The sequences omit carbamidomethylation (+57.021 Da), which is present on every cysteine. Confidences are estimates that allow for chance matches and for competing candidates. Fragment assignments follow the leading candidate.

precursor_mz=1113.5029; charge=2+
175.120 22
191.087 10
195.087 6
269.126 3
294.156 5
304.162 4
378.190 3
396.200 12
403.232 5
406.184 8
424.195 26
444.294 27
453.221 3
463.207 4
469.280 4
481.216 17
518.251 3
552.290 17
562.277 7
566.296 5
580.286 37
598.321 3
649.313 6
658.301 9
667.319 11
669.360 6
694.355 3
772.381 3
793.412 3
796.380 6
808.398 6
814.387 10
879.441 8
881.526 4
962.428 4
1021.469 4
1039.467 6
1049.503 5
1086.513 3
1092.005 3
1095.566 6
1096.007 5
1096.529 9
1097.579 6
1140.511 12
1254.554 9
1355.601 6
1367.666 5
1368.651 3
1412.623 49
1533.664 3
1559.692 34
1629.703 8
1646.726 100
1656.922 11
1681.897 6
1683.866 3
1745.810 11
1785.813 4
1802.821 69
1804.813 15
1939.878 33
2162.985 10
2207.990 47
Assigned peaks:
y1 +R: 175.12
y2 +E: 304.16
y3 +V: 403.23
y4 +Y: 566.30
y5 +Q: 694.36
y6 +N: 808.40
y7 +A: 879.44
y8 +C: 1039.47
y9 +T: 1140.51
y10 +N: 1254.55
y11 +T: 1355.60
y12 +G: 1412.62
y13 +F: 1559.69
y14 +S: 1646.73
y15 +V: 1745.81
y16 +G: 1802.82
y17 +H: 1939.88
b5: 424.20
b6 +G: 481.22
b7 +V: 580.29
b8 +S: 667.32
b9 +F: 814.39
y14-17: 1629.70
b4-18: 269.13
b5-18: 406.18
b6-18: 463.21
b7-18: 562.28
b8-18: 649.31
b9-18: 796.38
a5: 396.20
a6: 453.22
a7: 552.29
int. HG: 195.09
int. HGV: 294.16
Suggested sequence: GAGTHGVSFGTNTCANQYVER
Confidence: 99%
Alternatives: -
Mods: only the fixed ones
Chemical formula: C92H140N30O33S
From protein: Tripeptidyl aminopeptidase (tap1, A0ABY3YX68)
Protein positions: 526-546
Protein's organism: Streptomyces rimosus

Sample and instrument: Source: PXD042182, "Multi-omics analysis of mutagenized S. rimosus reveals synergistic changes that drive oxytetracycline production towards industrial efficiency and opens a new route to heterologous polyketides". The sample was prepared from Streptomyces rimosus subsp. rimosus. Sample conditions: material: cells. Digestion protease: trypsin. Spectrometer: Q Exactive HF. Multiply charged fragments may be listed at their singly charged m/z, since the data were charge-deconvoluted.